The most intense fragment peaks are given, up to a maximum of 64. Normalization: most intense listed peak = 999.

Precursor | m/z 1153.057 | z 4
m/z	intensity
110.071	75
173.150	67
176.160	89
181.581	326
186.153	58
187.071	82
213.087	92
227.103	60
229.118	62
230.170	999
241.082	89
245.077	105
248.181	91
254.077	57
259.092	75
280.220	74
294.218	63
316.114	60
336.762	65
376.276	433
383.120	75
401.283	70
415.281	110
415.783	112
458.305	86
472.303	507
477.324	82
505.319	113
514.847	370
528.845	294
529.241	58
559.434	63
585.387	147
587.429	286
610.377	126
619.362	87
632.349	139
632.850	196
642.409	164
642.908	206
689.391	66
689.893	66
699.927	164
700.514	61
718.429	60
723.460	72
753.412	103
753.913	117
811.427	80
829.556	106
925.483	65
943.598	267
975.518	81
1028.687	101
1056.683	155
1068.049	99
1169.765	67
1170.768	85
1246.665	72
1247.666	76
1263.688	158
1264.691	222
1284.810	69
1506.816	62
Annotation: 376.276 y1 +K[+229.1629], 505.319 y2 +E, 619.362 y3 +N, 718.429 y4 +V, 1263.688 y8, 632.349 y8++, 753.412 y10++ +EI, 587.429 b1 +[+229.1629]-K[+229.1629], 294.218 b1++, 700.514 b2 +I, 829.556 b3 +E, 415.281 b3++, 943.598 b4 +N, 472.303 b4++, 1056.683 b5 +L, 528.845 b5++, 1169.765 b6 +L, 585.387 b6++, 642.409 b7++ +N, 1246.665 y8-NH3, 559.434 a1, 1028.687 a5, 316.114 internal EEG, 230.170 cleaved tag, 415.783 b3++ isotope, 632.850 y8++ isotope, 642.908 b7++ isotope, 753.913 y10++ isotope, 1170.768 b6 isotope, 1247.666 y8-NH3 isotope, 1264.691 y8 isotope
First choice: [+229.1629]-K[+229.1629]IENLLNNLS[+79.9663]S[+79.9663]DEEEEGEVVEDEIPYERVNEK[+229.1629]
Confidence in the match: good
PTMs: a TMT 6/10/11-plex tag on the N-terminus, a TMT 6/10/11-plex tag on K1, phosphorylation on S10, phosphorylation on S11 and a TMT 6/10/11-plex tag on K32 | Theoretical neutral mass: 4608.2018 Da | Bonds covered: 13 of 31 | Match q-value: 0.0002 | Source protein: RNA-binding protein, putative (PF3D7_0723900, Q8IBL4) | Residues: 86-117 | Precursor neutral mass: 4608.199 Da | Order taken from the database: N8-D22, E23-I24, P25-R28

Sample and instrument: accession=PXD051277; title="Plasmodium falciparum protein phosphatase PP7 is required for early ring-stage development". The sample was prepared from Plasmodium falciparum 3D7. Recorded for this sample: strain: 3D7 DiCre PP7-HA:loxP; material: schizonts (saponin-lysed parasite pellet); medium: RPMI 1640 with Albumax II in human erythrocytes; extract: SMOAC phosphopeptide enrichment, basic reversed-phase fractionation; tmt channels: vehicle (DMSO) vs rapamycin-induced PP7 disruption, 5 each; fraction: fraction 4. Proteolysis was carried out with trypsin. Instrument used: Orbitrap Eclipse. Fragmentation used: HCD.